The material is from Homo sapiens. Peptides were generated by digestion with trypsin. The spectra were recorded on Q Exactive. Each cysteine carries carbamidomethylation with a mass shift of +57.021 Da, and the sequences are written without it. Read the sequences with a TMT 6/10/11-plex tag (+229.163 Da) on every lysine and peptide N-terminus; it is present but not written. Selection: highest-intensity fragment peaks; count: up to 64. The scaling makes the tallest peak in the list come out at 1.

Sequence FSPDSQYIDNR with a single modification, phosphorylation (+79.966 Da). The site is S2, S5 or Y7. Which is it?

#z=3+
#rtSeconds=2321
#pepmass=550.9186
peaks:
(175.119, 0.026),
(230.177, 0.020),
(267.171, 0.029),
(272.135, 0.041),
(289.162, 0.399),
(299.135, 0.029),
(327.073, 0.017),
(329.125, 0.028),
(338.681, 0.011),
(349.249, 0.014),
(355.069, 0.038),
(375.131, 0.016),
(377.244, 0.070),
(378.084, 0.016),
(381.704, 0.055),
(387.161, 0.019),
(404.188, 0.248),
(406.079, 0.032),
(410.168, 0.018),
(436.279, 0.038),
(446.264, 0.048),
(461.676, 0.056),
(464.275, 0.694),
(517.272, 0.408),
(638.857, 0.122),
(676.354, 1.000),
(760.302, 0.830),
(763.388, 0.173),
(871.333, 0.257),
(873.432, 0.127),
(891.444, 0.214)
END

Answer: Y7 (FSPDSQY(ph)IDNR). There is a fit between y5 at 760.302, b5 at 763.388 and b6 at 891.444 and Y7, and none between y5 at 760.302, b5 at 763.388 and b6 at 891.444 and S5. The assignment to Y7 agrees with b2 at 464.275, b4 at 676.354 and y5 at 760.302, while the assignment to S2 does not.

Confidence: 0.99
Peak identities: 175.119 -> y1 | 272.135 -> y2-NH3 | 289.162 -> y2 | 349.249 -> a1 | 377.244 -> b1 | 387.161 -> y3-NH3 | 404.188 -> y3 | 436.279 -> a2 | 446.264 -> b2-H2O | 464.275 -> b2 | 517.272 -> y4 | 676.354 -> b4 | 760.302 -> y5 | 763.388 -> b5 | 871.333 -> y6-NH3 | 873.432 -> b6-H2O | 891.444 -> b6